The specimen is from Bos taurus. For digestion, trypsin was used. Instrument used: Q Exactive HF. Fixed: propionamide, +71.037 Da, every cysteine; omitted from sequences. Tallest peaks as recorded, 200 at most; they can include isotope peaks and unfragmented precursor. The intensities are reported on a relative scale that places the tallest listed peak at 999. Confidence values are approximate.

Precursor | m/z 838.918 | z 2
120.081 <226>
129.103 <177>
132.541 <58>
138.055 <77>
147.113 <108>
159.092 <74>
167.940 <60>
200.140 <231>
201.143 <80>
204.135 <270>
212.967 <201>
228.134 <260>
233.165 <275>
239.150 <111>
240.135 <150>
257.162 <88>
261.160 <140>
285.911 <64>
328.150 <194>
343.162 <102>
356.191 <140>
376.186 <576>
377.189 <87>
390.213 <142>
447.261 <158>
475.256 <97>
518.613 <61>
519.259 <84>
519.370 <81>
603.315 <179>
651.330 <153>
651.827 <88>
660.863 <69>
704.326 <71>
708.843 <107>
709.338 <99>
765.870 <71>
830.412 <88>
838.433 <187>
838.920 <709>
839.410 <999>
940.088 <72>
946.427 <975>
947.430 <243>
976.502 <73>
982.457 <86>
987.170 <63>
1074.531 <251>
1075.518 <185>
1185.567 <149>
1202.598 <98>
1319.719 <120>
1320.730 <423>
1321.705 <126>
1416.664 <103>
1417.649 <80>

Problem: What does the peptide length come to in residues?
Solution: 14 residues long.

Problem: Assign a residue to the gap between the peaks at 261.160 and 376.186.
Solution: Spacing 115.026 -> aspartate (D), residue mass 115.027.

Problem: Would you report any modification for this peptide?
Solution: Nope.

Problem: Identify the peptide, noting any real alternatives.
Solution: FLDVQKPSQDEWGK
Confidence: near certain

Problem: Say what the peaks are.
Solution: 120.081: imm(F) | 129.103: y1-H2O | 147.113: y1 | 159.092: imm(W) | 200.140: internal VQ-CO | 201.143: internal VQ-CO M+1 | 204.135: y2 | 228.134: internal VQ | 233.165: a2 | 257.162: internal QK | 261.160: b2 | 343.162: internal DVQ | 376.186: b3 | 377.189: b3 M+1 | 390.213: y3 | 447.261: a4 | 475.256: b4 | 519.259: y4 | 603.315: b5 | 651.330: y11++ | 651.827: y11++ M+1 | 708.843: y12++ | 709.338: y12++ M+1 | 765.870: b13++ | 830.412: precursor-NH3++ | 838.920: precursor++ | 946.427: y8 | 947.430: y8 M+1 | 1074.531: y9 | 1185.567: y10-NH3 | 1202.598: y10 | 1416.664: y12